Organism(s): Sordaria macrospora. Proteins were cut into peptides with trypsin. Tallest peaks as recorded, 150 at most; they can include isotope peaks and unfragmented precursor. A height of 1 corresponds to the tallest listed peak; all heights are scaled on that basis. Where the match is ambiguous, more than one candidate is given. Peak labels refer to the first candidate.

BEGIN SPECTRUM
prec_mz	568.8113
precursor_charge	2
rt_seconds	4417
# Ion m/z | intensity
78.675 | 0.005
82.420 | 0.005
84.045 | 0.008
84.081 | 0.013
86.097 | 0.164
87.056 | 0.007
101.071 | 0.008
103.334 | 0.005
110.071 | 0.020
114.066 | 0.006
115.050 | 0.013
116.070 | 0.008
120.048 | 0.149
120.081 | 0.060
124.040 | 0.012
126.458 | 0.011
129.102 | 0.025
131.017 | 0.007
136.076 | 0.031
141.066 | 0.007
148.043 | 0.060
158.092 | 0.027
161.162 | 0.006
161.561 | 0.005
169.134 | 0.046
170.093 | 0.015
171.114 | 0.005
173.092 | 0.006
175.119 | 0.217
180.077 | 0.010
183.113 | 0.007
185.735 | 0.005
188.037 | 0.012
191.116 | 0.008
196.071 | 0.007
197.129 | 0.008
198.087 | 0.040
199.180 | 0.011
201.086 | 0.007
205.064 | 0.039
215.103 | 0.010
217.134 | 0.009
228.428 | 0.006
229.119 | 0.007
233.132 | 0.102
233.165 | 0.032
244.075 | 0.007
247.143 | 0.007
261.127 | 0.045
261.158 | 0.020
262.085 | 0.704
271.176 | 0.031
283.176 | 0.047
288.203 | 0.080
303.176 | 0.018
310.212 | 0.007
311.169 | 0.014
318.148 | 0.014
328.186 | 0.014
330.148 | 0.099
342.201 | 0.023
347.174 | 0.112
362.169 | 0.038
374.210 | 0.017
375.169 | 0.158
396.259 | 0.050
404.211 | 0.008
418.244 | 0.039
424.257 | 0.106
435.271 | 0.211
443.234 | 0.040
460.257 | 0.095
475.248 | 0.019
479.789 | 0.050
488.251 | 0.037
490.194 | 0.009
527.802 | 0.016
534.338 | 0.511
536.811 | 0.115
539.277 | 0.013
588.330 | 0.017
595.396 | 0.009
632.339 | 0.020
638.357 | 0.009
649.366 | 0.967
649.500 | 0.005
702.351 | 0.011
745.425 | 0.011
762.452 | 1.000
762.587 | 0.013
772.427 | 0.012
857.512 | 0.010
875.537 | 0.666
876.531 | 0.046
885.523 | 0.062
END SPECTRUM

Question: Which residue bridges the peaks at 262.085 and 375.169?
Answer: Between the peaks lies a gap of 113.084, matching leucine or isoleucine (L/I), for which the residue mass is 113.084.

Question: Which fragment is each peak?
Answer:
- 175.119: y1 +R
- 288.203: y2 +L
- 435.271: y3 +F
- 534.338: y4 +V
- 649.366: y5 +D
- 762.452: y6 +L
- 875.537: y7 +L
- 115.050: b2 +GG
- 262.085: b3 +M(ox)
- 375.169: b4 +L
- 488.251: b5 +L
- 702.351: b7 +DV
- 158.092: y1-NH3
- 271.176: y2-NH3
- 418.244: y3-NH3
- 632.339: y5-NH3
- 745.425: y6-NH3
- 198.087: b3-CH4SO
- 244.075: b3-H2O
- 311.169: b4-CH4SO
- 424.257: b5-CH4SO
- 87.056: a2
- 347.174: a4
- 460.257: a5
- 536.811: precursor-CH4SO++
- 205.064: internal GM(ox)
- 215.103: internal DV
- 229.119: internal LD
- 233.132: internal M(ox)L-CO
- 233.165: internal FL-CO
- 247.143: internal VF
- 261.127: internal M(ox)L
- 261.158: internal FL
- 318.148: internal GM(ox)L
- 328.186: internal LDV
- 342.201: internal LLD
- 362.169: internal DVF
- 374.210: internal M(ox)LL
- 86.097: imm. L/I
- 120.081: imm. F

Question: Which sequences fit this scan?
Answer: GGM(ox)LLDVFLR, almost certain, 99%

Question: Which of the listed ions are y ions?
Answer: y1, y2, y3, y4, y5, y6 and y7.

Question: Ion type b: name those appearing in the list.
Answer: b2, b3, b4, b5 and b7.

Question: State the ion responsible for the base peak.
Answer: The peak at m/z 762.452 comes from y6, that is, the last 6 residues (LDVFLR), charge 1+.